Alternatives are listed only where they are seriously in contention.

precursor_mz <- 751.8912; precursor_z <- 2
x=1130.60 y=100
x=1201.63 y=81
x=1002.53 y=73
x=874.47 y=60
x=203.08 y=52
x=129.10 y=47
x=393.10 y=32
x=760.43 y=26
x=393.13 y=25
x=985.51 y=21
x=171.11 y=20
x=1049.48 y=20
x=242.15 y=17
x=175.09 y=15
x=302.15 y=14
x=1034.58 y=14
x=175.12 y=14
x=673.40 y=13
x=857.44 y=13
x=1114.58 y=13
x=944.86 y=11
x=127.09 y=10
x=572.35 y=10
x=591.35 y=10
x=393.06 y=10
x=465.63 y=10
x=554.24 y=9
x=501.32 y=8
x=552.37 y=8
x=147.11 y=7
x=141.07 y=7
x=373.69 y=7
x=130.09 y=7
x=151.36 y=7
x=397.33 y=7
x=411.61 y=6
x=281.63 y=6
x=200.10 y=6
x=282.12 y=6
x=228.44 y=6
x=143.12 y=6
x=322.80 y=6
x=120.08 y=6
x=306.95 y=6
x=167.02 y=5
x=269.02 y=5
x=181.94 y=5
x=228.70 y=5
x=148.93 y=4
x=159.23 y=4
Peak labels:
* 175.12 = y1
* 501.32 = y4
* 572.35 = y5
* 673.40 = y6
* 760.43 = y7
* 874.47 = y8
* 1002.53 = y9
* 1130.60 = y11
* 1201.63 = y12
* 203.08 = b2
* 302.15 = b3
* 857.44 = y8-NH3
* 985.51 = y9-NH3
* 175.09 = a2
* 143.12 = int(VA-CO)
* 171.11 = int(VA)
* 200.10 = int(AQ)
Suggested sequence: AMVAGAQNSTANVLR
Chance of being right: 99%
Alternatives: none in contention
PTMs: none
Theoretical neutral mass: 1501.7671 Da
Mass error: +0.5 ppm
Bonds covered: 10 of 14
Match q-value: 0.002
Protein match: Phosphate acetyltransferase (pta, A0A0B7GS72)
Protein positions: 121-135
Specificity: one end was not made by the enzyme

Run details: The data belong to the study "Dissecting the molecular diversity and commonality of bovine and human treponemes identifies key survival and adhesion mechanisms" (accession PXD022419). Protein cleavage by trypsin. Instrument of acquisition: Q Exactive.